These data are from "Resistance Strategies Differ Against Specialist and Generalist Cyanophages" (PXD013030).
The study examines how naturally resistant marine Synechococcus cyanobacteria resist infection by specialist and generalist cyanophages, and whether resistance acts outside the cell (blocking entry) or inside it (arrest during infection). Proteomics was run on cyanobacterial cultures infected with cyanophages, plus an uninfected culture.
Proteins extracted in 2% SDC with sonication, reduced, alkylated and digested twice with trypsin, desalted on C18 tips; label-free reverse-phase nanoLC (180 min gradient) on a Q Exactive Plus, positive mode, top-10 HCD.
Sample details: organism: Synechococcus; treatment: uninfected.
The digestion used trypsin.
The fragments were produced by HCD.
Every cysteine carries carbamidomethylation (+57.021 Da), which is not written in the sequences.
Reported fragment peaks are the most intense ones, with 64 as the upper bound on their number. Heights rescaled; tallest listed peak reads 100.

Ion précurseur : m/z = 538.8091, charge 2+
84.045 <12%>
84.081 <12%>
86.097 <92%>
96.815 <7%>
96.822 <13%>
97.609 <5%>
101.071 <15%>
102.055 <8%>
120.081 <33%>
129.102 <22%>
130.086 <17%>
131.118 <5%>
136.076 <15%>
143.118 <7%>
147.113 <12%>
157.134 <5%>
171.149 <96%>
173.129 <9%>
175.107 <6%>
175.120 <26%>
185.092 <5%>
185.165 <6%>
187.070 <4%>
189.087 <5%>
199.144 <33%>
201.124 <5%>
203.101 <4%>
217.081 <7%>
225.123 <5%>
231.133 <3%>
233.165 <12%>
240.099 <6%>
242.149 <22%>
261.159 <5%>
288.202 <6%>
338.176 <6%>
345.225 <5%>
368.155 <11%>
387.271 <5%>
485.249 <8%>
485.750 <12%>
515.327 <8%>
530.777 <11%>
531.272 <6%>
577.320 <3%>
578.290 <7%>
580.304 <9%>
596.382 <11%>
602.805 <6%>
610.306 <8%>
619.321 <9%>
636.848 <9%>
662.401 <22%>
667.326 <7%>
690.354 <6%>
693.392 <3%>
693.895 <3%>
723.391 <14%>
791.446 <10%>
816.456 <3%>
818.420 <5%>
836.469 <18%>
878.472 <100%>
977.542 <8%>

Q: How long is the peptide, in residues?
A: Peptide length = 9 residues.

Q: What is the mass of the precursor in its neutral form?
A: Subtract 1.00728 from the m/z and multiply the result by 2: 1075.604 Da.

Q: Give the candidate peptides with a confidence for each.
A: VVSEFQVLR
Probability correct: 99%
Could also be: -

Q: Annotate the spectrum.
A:
m/z 84.05: immonium E-H2O
m/z 86.10: immonium L/I
m/z 101.07: immonium Q
m/z 102.06: immonium E
m/z 120.08: immonium F
m/z 171.15: a2
m/z 175.12: y1
m/z 189.09: int(SE-CO)
m/z 199.14: b2
m/z 217.08: int(SE)
m/z 288.20: y2
m/z 387.27: y3
m/z 515.33: y4
m/z 662.40: y5
m/z 690.35: b6
m/z 791.45: y6
m/z 878.47: y7
m/z 977.54: y8

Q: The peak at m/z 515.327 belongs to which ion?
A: The signal at m/z 515.327 corresponds to y4, namely the last 4 residues (QVLR), charge 1+.

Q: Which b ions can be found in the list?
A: b2 and b6.